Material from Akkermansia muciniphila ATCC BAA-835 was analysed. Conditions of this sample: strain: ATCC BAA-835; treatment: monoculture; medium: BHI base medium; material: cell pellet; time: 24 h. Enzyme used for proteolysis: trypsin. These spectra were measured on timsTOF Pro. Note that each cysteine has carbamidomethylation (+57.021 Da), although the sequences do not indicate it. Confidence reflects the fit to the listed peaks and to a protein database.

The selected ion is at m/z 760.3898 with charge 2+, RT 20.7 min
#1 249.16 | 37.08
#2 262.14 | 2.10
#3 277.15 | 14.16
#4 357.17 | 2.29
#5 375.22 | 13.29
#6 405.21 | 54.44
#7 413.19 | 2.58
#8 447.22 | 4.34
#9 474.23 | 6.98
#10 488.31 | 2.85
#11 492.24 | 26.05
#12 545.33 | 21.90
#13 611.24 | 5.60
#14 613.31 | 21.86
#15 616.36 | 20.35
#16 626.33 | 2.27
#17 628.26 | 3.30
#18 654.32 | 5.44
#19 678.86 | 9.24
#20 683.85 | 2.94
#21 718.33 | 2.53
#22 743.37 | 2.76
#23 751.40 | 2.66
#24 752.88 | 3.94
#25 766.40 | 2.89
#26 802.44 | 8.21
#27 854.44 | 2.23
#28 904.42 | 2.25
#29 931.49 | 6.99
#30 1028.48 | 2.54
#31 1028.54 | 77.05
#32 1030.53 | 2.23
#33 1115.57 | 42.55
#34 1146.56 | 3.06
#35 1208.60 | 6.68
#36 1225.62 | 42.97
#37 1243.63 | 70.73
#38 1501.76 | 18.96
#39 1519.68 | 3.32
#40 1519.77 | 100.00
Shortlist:
  YIQSPEWAGILDK - 99%
PTMs: none | Monoisotopic mass: 1518.7718 Da | Error: -4.5 ppm | Share of listed intensity explained: 89% | Protein: Uncharacterized protein (Amuc_0115, B2ULR6) | Location: 66-78 | Protein's organism: Akkermansia muciniphila | Neutral mass: 1518.765 Da | Stretches of unproven order: D12-K13
Assigned peaks: a2 (249.16), y2 (262.14), b2 (277.15), y3 (375.22), b3 (405.21), b4-H2O (474.23), y4 (488.31), b4 (492.24), y5 (545.33), y11-H2O²⁺ (613.31), y6 (616.36), int(PEWAGI) (654.32), y12²⁺ (678.86), b6 (718.33), y7 (802.44), b7 (904.42), y8 (931.49), y9 (1028.54), y10 (1115.57), y11-H2O (1225.62), y11 (1243.63), precursor (1519.77)